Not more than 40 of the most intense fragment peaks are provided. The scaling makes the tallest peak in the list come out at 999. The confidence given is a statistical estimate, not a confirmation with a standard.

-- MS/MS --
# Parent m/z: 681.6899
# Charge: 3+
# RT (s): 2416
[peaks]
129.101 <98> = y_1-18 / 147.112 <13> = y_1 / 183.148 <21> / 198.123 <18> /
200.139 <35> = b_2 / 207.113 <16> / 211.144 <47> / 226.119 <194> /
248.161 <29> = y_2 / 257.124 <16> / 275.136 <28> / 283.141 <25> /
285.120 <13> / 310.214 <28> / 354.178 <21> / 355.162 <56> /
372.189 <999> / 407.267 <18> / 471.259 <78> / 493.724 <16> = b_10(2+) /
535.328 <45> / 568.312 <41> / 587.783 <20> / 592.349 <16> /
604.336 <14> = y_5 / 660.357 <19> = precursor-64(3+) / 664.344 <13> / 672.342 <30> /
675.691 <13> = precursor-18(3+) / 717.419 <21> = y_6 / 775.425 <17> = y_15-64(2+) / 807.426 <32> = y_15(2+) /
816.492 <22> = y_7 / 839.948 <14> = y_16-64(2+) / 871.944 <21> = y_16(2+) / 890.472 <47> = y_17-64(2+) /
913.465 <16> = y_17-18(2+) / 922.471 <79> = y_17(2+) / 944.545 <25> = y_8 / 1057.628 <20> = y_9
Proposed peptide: AKTEGSAGHM(ox)IQVLNLETK (confidence 0.99)
Chemical formula: C86H147N25O30S
Precursor mass error: +0.6 ppm
From protein: Clathrin heavy chain (TGME49_290950, S8G8J0)
Organism: Toxoplasma gondii
Observed mass: 2042.048 Da

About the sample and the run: The specimen is from Toxoplasma gondii ME49. Experimental condition: strain: ME49; extract: in-gel tryptic digest. Proteins were digested with trypsin. MS used: Orbitrap Eclipse.